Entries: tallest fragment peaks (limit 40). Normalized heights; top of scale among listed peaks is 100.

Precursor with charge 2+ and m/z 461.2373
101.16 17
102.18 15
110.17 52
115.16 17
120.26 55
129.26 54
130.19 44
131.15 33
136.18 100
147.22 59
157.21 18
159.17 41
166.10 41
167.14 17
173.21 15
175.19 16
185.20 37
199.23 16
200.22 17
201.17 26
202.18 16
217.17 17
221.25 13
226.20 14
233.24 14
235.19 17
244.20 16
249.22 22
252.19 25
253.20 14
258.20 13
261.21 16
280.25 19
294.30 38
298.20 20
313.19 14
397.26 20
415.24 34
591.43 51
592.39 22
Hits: {"TGGDPSLFK": 0.99}
Precursor error: -0.3 ppm
Share of listed intensity explained: 30%
Source protein: Peroxisomal multifunctional enzyme type 2 (LOC409986, A0A7M7H4U4)
Observed mass: 920.460 Da
Specificity: one end was not made by the enzyme
Stretches of unproven order: T1-G2, G3-D4, P5-L7
Fragment ions:
101.16 17 n/a
102.18 15 n/a
110.17 52 n/a
115.16 17 n/a
120.26 55 imm(F)
129.26 54 y1-18
130.19 44 n/a
131.15 33 n/a
136.18 100 n/a
147.22 59 y1
157.21 18 n/a
159.17 41 b2
166.10 41 n/a
167.14 17 n/a
173.21 15 n/a
175.19 16 n/a
185.20 37 n/a
199.23 16 n/a
200.22 17 n/a
201.17 26 n/a
202.18 16 n/a
217.17 17 n/a
221.25 13 n/a
226.20 14 n/a
233.24 14 n/a
235.19 17 n/a
244.20 16 n/a
249.22 22 n/a
252.19 25 n/a
253.20 14 n/a
258.20 13 n/a
261.21 16 n/a
280.25 19 n/a
294.30 38 y2
298.20 20 n/a
313.19 14 b4-18
397.26 20 n/a
415.24 34 n/a
591.43 51 y5
592.39 22 y5 iso1

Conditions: Sample source (organism): Apis mellifera. Recorded for this sample: material: hemocytes; extract: cell-surface tryptic shaving peptides. Proteins were cut into peptides with trypsin. Instrument: Orbitrap Exploris 240 (fragmentation by HCD). Fragment m/z values are accurate only to about 0.5.